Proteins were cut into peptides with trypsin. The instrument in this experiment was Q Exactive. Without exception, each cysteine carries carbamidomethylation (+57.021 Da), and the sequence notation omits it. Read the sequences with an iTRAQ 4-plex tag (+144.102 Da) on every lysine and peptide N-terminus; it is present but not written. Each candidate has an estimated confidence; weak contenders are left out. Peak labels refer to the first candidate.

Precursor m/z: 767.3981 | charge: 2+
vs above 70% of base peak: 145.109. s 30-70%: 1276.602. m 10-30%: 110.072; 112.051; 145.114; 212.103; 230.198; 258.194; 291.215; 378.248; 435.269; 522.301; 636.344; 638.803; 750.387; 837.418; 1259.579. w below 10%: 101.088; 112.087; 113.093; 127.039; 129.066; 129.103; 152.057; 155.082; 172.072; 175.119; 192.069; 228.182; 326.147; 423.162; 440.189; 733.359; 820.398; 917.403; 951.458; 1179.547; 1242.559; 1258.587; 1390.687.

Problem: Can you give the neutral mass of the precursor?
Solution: The expression (m/z − 1.00728) × 2 evaluates to 1532.782 Da.

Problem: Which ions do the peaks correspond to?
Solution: {"y1 +K": 291.22, "y2 +S": 378.25, "y3 +G": 435.27, "y4 +S": 522.30, "y5 +N": 636.34, "y6 +N": 750.39, "y7 +S": 837.42, "y8 +N": 951.46, "y11 +GGN": 1179.55, "y12 +P": 1276.60, "y12++": 638.80, "b1 +L": 258.19, "y6-NH3": 733.36, "y7-NH3": 820.40, "y12-H2O": 1258.59, "y12-NH3": 1259.58, "a1": 230.20, "internal PG": 155.08, "internal GN": 172.07, "internal PGG": 212.10, "internal PGGN": 326.15, "internal PGGNN": 440.19, "tag ion": 145.11}

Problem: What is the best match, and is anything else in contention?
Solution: LPGGNNSNNSGSK, near certain, 99%

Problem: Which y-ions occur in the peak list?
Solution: y1, y2, y3, y4, y5, y6, y7, y8, y11 and y12.

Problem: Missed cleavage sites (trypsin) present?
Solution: No site was missed.

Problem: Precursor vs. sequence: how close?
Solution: +1.9 ppm, based on a calculated m/z of 767.3966.